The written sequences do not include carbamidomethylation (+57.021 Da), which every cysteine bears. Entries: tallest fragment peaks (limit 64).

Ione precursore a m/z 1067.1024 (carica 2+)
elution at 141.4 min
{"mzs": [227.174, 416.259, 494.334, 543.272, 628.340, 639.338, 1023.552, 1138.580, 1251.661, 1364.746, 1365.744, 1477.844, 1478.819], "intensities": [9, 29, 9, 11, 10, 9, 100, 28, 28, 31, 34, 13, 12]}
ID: LLSENVILLDPALNPDGLAR [0.90]
Elemental formula: C95H161N25O30 | Precursor mass error: +2.9 ppm | Explained intensity: 83% | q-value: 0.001
Interpreted peaks: y10 = 1023.552; y13 iso1 = 1365.744; y13 = 1364.746; y4 = 416.259; y11 = 1138.580; y12 = 1251.661; y6 = 628.340; b2 = 227.174

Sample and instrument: Digest: trypsin. Note that the instrument was Q Exactive.